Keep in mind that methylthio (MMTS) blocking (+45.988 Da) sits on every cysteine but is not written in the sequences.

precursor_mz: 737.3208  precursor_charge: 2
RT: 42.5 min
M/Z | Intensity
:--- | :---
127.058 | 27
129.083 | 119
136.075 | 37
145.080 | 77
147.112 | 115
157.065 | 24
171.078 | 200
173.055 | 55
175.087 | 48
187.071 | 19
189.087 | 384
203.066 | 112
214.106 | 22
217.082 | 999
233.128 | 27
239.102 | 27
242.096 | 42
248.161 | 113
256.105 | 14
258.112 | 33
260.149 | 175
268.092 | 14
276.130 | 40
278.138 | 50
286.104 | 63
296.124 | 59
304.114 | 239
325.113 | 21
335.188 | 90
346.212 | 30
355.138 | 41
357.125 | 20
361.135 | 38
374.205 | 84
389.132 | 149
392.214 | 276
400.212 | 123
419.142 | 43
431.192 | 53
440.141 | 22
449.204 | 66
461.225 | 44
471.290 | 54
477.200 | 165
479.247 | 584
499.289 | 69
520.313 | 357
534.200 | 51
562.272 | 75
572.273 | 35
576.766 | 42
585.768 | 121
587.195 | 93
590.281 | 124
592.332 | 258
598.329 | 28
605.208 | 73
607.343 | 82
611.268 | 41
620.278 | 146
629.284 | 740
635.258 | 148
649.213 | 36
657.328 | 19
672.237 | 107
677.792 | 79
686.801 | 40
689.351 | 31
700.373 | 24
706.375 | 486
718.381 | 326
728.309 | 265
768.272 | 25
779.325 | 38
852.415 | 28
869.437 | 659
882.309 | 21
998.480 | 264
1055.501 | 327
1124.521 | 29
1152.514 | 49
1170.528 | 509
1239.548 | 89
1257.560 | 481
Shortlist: {"TDSN[+0.9840]GEYNLSGSTK": "confident, 99%"}
Mods: deamidation on N4
Calculated monoisotopic mass: 1472.6267 Da
Share of listed intensity explained: 68%
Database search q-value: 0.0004
Neutral mass: 1472.627 Da
Fragment ions: b2+ 217.08 | y12++ 629.28 | y8+ 869.44 | y5+ 479.25 | y11+ 1170.53 | y7+ 706.38 | y12+ 1257.56 | a2+ 189.09 | y10+ 1055.50 | y4+ 392.21 | y9+ 998.48 | y6+ 592.33 | b3+ 304.11 | internal-SN[+0.9840]GE 389.13 | y12-H2O++ 620.28 | y11++ 585.77 | y1+ 147.11 | y2+ 248.16 | internal-DS 203.07 | b6-H2O+ 587.20 | y12-H2O+ 1239.55 | y4-H2O+ 374.21 | y13-H2O++ 677.79 | b6+ 605.21 | b3-H2O+ 286.10 | internal-N[+0.9840]G 173.06 | y11-H2O+ 1152.51 | b4+ 419.14 | y11-H2O++ 576.77 | y13++ 686.80 | imm. Y 136.08 | y7-NH3+ 689.35 | y8-NH3+ 852.42 | b7+ 768.27 | b8+ 882.31 | internal-GE 187.07

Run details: Origin (species): Heligmosomoides polygyrus bakeri. The study compares the excretory-secretory proteins of Heligmosomoides polygyrus bakeri fourth-stage larvae, males and females, that developed in mice with dextran sulphate sodium-induced colitis or in untreated control mice. Larvae were collected six days after infection, cultured by sex, and their secreted proteins identified by LC-MS/MS. Sample conditions: material: excretory-secretory products; time: L4 stage (6 days post infection). The proteins were cleaved with trypsin. Mass spectrometer used: LTQ Orbitrap Elite.